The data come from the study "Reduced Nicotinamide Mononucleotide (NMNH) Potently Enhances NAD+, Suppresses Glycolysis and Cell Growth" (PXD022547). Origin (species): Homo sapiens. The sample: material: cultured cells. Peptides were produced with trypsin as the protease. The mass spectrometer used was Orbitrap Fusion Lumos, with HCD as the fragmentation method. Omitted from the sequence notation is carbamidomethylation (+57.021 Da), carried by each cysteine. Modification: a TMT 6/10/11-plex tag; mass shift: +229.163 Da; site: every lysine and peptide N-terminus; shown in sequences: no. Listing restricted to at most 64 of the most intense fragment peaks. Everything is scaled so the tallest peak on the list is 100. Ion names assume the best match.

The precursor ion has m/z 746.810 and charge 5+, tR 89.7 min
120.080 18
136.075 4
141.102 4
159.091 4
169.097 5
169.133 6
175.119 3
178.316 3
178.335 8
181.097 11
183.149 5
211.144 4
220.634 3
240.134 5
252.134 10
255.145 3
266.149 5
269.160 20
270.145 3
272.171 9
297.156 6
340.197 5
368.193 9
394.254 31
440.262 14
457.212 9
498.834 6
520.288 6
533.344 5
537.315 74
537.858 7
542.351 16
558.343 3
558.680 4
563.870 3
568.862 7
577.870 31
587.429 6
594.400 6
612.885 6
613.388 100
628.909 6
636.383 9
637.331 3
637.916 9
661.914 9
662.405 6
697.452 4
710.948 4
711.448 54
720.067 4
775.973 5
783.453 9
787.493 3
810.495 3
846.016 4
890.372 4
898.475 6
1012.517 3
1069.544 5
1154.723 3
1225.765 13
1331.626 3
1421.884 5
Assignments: y1 +R (175.119), y2 +P (272.171), y4 +PA (440.262), y4^2 (220.634), y5 +P (537.315), y5^2 (269.160), y6 +V (636.383), y7 +F (783.453), y8 +D (898.475), y9 +N (1012.517), y10 +G (1069.544), y12 +DF (1331.626), b1 +K (587.429), b6^2 (498.834), b7^2 +S (542.351), b8 +A (1154.723), b8^2 (577.870), b9 +A (1225.765), b9^2 (613.388), b10^2 +P (661.914), b11 +V (1421.884), b11^2 (711.448), b13^2 +PT (810.495), b14^2 +A (846.016), y2-NH3 (255.145), y5-NH3 (520.288), b7-H2O^2 (533.344), b8-H2O^2 (568.862), int PA-CO (141.102), int PA (169.097), int PL-CO (183.149), int PL (211.144), int PAA (240.134), int PTA-H2O (252.134), int PPA (266.149), int PTA (270.145), int PAAG (297.156), int PAAGA (368.193), int PLMD (457.212), immonium F (120.080)
Peptide matches: {"KPAAGLSAAPVPTAPAAGAPLMDFGNDFVPPAPR": 0.99}
Modifications: only the fixed ones
Calculated monoisotopic mass: 3729.0118 Da
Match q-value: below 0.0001
Protein match: Reticulon-4 (RTN4, Q9NQC3)
Species: Homo sapiens
Observed mass: 3729.014 Da
Residues the ladder does not order: P2-L6, P12-T13, P15-M22, D23-F24, P31-A32